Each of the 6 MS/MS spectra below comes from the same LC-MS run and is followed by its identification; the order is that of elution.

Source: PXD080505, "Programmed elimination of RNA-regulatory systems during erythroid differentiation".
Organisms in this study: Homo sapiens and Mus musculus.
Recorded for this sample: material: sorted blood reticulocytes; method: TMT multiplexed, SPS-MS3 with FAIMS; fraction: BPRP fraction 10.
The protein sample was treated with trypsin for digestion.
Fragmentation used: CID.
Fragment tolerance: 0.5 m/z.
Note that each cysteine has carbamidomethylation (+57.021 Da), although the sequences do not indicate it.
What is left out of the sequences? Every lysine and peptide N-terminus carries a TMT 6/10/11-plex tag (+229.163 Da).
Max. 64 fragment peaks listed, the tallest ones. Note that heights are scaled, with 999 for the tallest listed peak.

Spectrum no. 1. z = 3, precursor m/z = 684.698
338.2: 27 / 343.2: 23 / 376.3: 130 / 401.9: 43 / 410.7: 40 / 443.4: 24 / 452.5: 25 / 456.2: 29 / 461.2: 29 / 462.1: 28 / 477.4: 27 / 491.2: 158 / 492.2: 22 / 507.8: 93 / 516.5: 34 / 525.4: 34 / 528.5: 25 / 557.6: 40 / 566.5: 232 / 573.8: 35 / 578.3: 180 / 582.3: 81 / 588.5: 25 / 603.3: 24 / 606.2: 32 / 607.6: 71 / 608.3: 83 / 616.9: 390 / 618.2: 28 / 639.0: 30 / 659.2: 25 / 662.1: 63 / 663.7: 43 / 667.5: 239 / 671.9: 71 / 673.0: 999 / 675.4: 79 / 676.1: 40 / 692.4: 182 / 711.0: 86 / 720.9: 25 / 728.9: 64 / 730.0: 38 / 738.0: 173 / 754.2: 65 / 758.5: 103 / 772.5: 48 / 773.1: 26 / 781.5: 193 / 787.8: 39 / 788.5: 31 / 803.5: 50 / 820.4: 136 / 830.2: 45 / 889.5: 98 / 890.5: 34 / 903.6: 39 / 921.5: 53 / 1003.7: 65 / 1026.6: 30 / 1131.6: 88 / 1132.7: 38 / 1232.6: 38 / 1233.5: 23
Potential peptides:
1. ILSSQMNQTQNSDK | confident
Modified residues: only the fixed ones | Source protein: Guanylate-binding protein 7 (Gbp7, Q91Z40) | Residues: 621-634 | Measured neutral mass: 2051.072 Da
Ions assigned: 616.9: b9++, 566.5: b8++, 781.5: b12++, 692.4: y4+, 578.3: y3+, 738.0: b11++, 491.2: y2+, 820.4: y5+, 376.3: y1+, 758.5: b5+, 889.5: b6+, 1131.6: b8+, 608.3: b9-H2O++ or b9-NH3++, 582.3: y8++, 675.4: y4-NH3+, 1003.7: b7+, 921.5: y6+, 1132.7: b8+ 13C, 1232.6: b9+, 890.5: b6+ 13C, 456.2: b2+, 343.2: b1+, 1233.5: b9+ 13C, 492.2: y2+ 13C

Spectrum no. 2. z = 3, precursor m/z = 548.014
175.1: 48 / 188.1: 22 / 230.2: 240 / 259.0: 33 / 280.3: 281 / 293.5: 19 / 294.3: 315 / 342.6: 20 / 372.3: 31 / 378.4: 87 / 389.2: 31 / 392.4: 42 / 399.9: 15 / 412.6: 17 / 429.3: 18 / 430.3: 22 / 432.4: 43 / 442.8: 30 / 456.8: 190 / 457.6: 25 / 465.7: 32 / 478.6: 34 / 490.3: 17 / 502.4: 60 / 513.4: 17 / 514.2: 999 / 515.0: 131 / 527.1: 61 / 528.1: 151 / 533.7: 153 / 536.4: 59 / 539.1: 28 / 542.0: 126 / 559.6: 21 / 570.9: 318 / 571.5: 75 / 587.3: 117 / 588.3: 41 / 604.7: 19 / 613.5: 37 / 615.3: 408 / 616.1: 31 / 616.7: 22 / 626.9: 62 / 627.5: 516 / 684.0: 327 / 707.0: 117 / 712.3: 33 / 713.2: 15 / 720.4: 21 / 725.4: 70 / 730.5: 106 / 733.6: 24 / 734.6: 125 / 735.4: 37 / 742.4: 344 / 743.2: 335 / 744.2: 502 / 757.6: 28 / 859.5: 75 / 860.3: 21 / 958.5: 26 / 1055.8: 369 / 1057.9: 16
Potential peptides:
1. KPVEDIILTR | confident
Modified residues: only the fixed ones | Source protein: Gamma-tubulin complex component 2 (Tubgcp2, Q921G8) | Residues: 541-550 | Measured neutral mass: 1641.020 Da
Ions assigned: 514.2: b5++, 627.5: b7++, 615.3: y5+, 1055.8: y9+, 684.0: b8++, 570.9: b6++, 294.3: b1++, 456.8: b4++, 528.1: y9++, 542.0: prec-H2O+++, 734.6: b9++, 587.3: b1+, 730.5: y6+, 859.5: y7+, 502.4: y4+, 175.1: y1+, 392.4: b3++, 588.3: b1+ 13C, 259.0: y2-NH3+, 389.2: y3+, 958.5: y8+, 430.3: y7++, 860.3: y7+ 13C

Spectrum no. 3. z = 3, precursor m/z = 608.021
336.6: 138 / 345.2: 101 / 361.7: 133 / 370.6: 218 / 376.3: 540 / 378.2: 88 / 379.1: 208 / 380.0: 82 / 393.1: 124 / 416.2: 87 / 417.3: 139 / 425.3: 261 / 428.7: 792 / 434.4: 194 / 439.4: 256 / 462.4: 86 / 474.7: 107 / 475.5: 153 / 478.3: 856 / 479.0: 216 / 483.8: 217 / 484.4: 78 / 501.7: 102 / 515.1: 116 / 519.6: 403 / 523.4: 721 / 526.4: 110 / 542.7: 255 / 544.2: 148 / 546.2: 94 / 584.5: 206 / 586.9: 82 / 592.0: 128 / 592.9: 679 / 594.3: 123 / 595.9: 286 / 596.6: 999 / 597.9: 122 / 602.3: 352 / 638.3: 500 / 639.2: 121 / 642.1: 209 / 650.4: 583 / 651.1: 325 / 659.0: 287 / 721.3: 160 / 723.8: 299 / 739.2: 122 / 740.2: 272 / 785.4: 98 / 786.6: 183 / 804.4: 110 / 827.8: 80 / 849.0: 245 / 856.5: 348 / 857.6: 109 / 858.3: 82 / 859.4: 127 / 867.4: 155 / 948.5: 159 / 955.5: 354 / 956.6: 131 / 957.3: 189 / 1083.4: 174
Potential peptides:
1. LSQNIAVQTDFK | confident
Modified residues: only the fixed ones | Measured neutral mass: 1821.041 Da
Ions assigned: 478.3: b7++, 428.7: b6++, 523.4: y2+, 592.9: b9++, 650.4: b10++, 376.3: y1+, 638.3: y3+, 519.6: y7++, 955.5: b7+, 602.3: prec-H2O+++, 856.5: b6+, 723.8: b11++, 483.8: y6++, 434.4: y5++, 867.4: y5+, 956.6: b7+ 13C, 739.2: y4+, 639.2: y3+ 13C, 857.6: b6+ 13C, 785.4: b5+

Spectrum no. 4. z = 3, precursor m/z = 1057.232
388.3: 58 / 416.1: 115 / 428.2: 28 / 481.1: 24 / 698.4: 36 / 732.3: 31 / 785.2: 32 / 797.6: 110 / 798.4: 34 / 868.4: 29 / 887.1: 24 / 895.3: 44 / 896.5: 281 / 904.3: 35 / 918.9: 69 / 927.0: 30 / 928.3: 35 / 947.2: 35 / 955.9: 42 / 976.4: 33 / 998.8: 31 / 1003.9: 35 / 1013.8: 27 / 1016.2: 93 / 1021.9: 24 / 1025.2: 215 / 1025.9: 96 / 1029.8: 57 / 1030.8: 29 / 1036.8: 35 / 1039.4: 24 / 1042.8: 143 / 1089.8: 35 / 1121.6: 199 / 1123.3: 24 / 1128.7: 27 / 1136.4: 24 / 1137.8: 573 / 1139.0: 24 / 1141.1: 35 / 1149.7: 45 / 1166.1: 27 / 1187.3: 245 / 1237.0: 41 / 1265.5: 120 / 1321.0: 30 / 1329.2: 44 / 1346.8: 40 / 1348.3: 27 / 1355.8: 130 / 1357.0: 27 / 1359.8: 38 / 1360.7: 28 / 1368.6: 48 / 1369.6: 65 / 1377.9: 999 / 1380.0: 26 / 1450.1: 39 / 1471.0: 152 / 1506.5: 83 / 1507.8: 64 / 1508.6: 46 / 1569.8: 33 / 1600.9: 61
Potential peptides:
1. WPQGVVPQPPPSTPATTEITTTPERPR | probable
Modified residues: only the fixed ones | Source protein: Multifunctional protein CAD (Cad, B2RQC6) | Residues: 1812-1838 | Measured neutral mass: 3168.674 Da
Ions assigned: 1377.9: y26++, 1137.8: y21++, 896.5: b6+, 1187.3: y22++, 1025.2: y19++, 1121.6: b8+, 1265.5: y24++, 416.1: b1+, 797.6: b5+, 1016.2: y19-H2O++, 1600.9: b13+, 388.3: a1+, 1329.2: y25++, 1237.0: y23++, 1450.1: b25++, 698.4: b4+, 1569.8: y14+, 428.2: y3+

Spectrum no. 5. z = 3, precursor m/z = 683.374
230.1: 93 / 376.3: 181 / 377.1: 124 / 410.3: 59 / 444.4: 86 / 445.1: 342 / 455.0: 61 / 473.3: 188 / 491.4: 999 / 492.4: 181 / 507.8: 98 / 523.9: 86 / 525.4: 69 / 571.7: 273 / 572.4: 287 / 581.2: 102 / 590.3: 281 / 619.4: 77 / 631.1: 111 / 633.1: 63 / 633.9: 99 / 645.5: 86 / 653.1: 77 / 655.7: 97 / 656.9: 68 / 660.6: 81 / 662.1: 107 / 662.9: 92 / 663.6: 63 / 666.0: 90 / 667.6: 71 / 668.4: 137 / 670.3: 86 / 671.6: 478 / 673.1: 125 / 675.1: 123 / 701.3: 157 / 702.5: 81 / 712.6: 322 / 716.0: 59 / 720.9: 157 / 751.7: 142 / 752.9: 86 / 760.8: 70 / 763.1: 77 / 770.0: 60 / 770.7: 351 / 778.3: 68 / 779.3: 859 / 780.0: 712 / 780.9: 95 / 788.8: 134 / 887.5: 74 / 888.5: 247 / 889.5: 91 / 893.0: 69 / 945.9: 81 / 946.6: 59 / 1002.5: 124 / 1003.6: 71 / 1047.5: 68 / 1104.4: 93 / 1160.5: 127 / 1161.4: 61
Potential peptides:
1. TGLSLWDTGPSNVDK | confident
Modified residues: only the fixed ones | Source protein: Serine/threonine-protein kinase Chk1 (Chek1, O35280) | Residues: 323-337 | Measured neutral mass: 2047.100 Da
Ions assigned: 491.4: y2+, 779.3: b13++, 770.7: b13-H2O++, 445.1: y6++, 590.3: y3+, 571.7: b9-H2O++, 888.5: y6+, 492.4: y2+ 13C, 376.3: y1+, 720.9: b12-H2O++, 701.3: b5+, 1160.5: b9+, 673.1: b11++, 1002.5: b7+, 581.2: y9++ or b9++, 889.5: y6+ 13C, 523.9: y8++, 702.5: b5+ 13C, 887.5: b6+, 1003.6: b7+ 13C

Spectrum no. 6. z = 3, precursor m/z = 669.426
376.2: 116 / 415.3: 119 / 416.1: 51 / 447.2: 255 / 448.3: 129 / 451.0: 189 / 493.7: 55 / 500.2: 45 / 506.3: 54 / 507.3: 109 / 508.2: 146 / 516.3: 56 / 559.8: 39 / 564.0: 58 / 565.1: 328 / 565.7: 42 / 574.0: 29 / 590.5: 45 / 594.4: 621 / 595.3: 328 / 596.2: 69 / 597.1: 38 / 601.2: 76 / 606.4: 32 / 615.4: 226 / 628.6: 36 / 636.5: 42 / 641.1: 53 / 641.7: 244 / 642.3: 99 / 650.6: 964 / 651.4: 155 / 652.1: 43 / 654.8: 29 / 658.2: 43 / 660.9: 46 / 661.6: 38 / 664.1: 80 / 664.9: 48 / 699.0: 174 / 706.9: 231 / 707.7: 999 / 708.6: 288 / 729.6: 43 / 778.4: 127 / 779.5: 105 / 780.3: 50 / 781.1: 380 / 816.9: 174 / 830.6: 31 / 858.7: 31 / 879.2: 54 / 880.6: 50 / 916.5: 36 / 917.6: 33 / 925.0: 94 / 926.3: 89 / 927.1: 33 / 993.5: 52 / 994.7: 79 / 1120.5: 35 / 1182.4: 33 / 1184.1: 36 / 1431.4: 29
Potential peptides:
1. KELALNTALFAK | confident
Modified residues: only the fixed ones | Source protein: Sorting nexin-1 (Snx1, Q9WV80) | Residues: 338-349 | Measured neutral mass: 2005.256 Da
Ions assigned: 650.6: b8++, 594.4: y3+, 447.2: y2+, 641.7: b8-H2O++ or b8-NH3++, 706.9: b9++, 451.0: b4++, 778.4: y5+, 415.3: b3++, 376.2: y1+, 507.3: b5++, 993.5: y7+